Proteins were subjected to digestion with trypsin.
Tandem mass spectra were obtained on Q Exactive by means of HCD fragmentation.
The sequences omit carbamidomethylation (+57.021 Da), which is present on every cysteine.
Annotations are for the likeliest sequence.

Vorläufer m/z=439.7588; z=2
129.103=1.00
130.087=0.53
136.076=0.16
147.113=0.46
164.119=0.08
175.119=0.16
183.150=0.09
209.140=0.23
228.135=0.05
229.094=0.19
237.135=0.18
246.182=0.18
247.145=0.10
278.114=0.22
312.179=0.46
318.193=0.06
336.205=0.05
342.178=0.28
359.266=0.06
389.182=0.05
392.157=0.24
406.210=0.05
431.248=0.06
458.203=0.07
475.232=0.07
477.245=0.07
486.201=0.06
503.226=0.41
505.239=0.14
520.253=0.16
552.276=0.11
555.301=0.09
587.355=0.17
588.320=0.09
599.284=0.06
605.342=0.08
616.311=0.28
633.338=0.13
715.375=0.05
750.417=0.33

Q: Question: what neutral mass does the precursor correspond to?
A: Taking the proton mass 1.00728 off the m/z and then multiplying by 2 gives 877.503 Da.

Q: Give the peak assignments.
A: 147.113 y1 +K, 246.182 y2 +V, 359.266 y3 +L, 587.355 y5 +NN, 750.417 y6 +Y, 406.210 b3 +KYN, 520.253 b4 +N, 633.338 b5 +L, 129.103 y1-H2O, 130.087 y1-NH3, 389.182 b3-NH3, 503.226 b4-NH3, 616.311 b5-NH3, 715.375 b6-NH3, 605.342 a5, 431.248 parent-NH3²⁺, 228.135 NL internal, 229.094 NN internal, 278.114 YN internal, 342.178 NNL internal, 392.157 YNN internal, 505.239 YNNL internal, 136.076 immonium Y

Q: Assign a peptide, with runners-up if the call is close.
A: KYNNLVK
Reliability: 0.99
Other possibilities: none close